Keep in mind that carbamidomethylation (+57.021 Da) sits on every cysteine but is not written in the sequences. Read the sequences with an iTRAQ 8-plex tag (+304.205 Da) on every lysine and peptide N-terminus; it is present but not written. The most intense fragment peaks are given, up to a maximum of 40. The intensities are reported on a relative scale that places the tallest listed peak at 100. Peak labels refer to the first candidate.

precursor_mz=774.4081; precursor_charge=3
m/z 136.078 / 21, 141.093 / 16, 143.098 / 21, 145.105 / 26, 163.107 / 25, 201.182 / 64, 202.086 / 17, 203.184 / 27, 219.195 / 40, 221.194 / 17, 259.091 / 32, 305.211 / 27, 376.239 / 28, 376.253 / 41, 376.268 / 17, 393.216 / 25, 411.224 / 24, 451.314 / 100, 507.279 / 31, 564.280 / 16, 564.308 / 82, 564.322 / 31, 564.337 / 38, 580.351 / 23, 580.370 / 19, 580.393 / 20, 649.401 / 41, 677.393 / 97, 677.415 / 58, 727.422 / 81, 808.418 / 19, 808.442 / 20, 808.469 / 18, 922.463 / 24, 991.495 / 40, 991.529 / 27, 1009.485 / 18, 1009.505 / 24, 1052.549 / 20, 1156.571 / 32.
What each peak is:
- 305.21: whole tag
- 376.25: b1
- 451.31: y1
- 507.28: b2
- 564.31: b3
- 580.35: y2
- 649.40: a4
- 677.39: b4
- 727.42: y3
- 808.44: b5
- 922.46: b6
- 991.50: b7-H2O
- 1009.51: b7
- 1052.55: y6
- 1156.57: b8
Likeliest peptide: AMGIMNSFIN(-nh3)DIFEK (confidence 0.70)
Measured neutral mass: 2320.202 Da

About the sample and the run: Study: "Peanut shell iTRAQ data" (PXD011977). The sample was taken from Arachis hypogaea. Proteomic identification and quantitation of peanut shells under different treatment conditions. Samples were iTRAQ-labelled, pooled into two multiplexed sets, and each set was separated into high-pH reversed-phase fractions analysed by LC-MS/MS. Sample conditions: run type: fraction series; material: shell; extract: high-pH reversed-phase peptide fraction; itraq channels: mixed treatment conditions. Protease for the digest: trypsin. Measured on TripleTOF 5600.